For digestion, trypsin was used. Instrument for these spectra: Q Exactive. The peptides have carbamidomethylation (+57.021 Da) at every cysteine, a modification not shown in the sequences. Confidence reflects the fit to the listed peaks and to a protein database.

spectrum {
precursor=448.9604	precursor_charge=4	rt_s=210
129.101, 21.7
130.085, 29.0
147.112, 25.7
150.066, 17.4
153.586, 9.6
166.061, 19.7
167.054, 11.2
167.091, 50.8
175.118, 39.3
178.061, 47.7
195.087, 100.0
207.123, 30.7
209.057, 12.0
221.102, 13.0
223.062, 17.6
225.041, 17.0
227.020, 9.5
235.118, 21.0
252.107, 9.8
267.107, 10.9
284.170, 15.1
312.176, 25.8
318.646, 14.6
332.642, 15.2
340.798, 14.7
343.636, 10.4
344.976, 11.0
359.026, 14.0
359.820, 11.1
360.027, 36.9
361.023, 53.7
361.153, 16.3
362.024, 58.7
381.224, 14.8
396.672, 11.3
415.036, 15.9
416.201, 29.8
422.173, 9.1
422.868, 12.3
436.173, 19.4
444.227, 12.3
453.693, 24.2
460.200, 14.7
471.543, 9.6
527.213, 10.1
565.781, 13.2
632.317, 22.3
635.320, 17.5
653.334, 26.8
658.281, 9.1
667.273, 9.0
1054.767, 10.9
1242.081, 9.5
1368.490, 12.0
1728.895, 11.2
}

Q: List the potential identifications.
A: GHGTSSHGANPHGTNPHK
Match probability: 99%

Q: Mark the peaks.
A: 129.101 y1-H2O; 130.085 y1-NH3; 147.112 y1; 167.091 a2; 195.087 b2; 252.107 b3; 284.170 y2; 332.642 b7++; 361.153 b8++; 381.224 y3; 396.672 b9++; 422.173 b5-H2O; 422.868 y12+++; 444.227 y8++; 453.693 b10++; 471.543 b15+++; 527.213 b6; 635.320 y6-H2O; 653.334 y6

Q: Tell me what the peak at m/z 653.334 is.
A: m/z 653.334 = y6; the last 6 residues (GTNPHK), charge 1+.